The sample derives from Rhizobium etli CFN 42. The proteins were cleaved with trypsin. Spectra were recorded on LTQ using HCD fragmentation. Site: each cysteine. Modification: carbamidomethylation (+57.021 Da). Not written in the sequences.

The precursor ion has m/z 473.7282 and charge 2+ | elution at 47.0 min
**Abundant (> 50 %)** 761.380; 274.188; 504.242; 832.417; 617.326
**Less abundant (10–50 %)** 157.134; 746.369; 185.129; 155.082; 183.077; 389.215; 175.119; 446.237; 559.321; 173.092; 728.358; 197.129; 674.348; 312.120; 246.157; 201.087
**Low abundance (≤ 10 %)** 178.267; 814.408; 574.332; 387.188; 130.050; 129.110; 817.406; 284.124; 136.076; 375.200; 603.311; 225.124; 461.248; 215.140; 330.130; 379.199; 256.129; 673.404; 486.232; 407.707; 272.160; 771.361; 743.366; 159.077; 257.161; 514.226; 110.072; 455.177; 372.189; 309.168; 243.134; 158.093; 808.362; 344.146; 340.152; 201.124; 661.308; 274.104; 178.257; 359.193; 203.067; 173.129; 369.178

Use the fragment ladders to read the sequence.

Charge 2+ and m/z 473.7282 put the neutral mass of the precursor at 945.442 Da.

The y series is read from the C-terminus and starts from water plus a proton (19.018):
y1 175.119: +156.101 = R
y2 274.188: +99.069 = V
y3 389.215: +115.027 = D
y4 504.242: +115.027 = D
y5 617.326: +113.084 = L/I
y6 746.369: +129.043 = E
y7 817.406: +71.037 = A
Last y -> MH+ (whole peptide): 129.04 = E

b ladder as read from the N-terminus, with a proton (1.007) as the base:
b2 201.087: +200.080 = a gap (could be A + E, in either order)
b3 330.130: +129.043 = E

Match: EAELDDVR, calculated mass 945.440 Da. The mass differences alone cannot distinguish L from I.

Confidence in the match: 99%
Peak labels:
158.093	y1-NH3
173.092	a2
175.119	y1
183.077	b2-H2O
201.087	b2
215.140	int EL-CO
225.124	int EL-H2O
243.134	int EL
257.161	y2-NH3
274.188	y2
309.168	y5++
312.120	b3-H2O
330.130	b3
344.146	int LDD
372.189	y3-NH3
389.215	y3
486.232	y4-H2O
504.242	y4
617.326	y5
728.358	y6-H2O
746.369	y6
817.406	y7
Looks chimeric with: IASDIAEAR [z=2] - b2 185.129, y2 246.157, b3 272.160, y3 375.200, b4 387.188, y4 446.237, y5 559.321, y6 674.348, y7 761.380, y8 832.417